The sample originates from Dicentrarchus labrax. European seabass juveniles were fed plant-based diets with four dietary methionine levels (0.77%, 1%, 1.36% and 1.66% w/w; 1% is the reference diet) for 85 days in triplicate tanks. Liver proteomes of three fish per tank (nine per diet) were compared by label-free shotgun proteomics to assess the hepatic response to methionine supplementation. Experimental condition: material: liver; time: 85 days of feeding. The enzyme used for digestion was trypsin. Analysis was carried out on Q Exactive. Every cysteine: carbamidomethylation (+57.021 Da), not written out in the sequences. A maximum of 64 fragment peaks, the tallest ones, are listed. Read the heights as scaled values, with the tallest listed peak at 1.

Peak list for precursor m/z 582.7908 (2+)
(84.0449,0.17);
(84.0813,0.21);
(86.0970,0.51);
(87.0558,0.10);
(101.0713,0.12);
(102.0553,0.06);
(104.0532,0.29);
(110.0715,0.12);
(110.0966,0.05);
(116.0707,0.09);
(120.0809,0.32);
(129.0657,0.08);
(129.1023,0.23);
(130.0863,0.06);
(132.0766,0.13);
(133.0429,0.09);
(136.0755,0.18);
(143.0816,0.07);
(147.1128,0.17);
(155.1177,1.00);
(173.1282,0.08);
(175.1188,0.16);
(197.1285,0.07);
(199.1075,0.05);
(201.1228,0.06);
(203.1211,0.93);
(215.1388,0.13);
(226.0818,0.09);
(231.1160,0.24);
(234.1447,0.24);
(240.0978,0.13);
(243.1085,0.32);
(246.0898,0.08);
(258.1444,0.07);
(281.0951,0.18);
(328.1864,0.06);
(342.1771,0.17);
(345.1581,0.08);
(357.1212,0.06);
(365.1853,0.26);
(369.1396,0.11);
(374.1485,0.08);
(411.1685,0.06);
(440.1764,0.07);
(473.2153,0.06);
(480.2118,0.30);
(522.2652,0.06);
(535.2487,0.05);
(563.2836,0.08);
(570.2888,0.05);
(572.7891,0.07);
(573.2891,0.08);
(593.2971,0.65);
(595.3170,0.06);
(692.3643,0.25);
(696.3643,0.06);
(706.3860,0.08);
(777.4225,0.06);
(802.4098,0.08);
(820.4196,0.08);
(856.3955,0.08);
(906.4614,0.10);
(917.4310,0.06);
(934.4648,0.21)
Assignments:
147.11: y1 +K
234.14: y2 +S
365.19: y3 +M
480.21: y4 +D
593.30: y5 +L
692.36: y6 +V
820.42: y7 +Q
934.46: y8 +N
231.12: b2 +VM
345.16: b3 +N
473.22: b4 +Q
129.10: y1-H2O
130.09: y1-NH3
802.41: y7-H2O
917.43: y8-NH3
203.12: a2
243.11: internal-NQ
246.09: internal-MN
328.19: internal-VLD
342.18: internal-NQV
374.15: internal-MNQ
84.04: imm(Q-NH3)
84.08: imm(K-NH3)
86.10: imm(L/I)
87.06: imm(N)
101.07: imm(Q)
104.05: imm(M)
Top hit: VMNQVLDMSK
Certainty: confident
Other contenders: n/a
Modifications: none
Molecular formula: C48H85N13O16S2
Precursor mass error: -0.7 ppm
Explained intensity: 58%
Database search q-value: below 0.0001
Protein match: Dipeptidase (dpep1, A0A8C4I3W5)
Position in protein: 225-234
Taxon: Dicentrarchus labrax
Precursor neutral mass: 1163.567 Da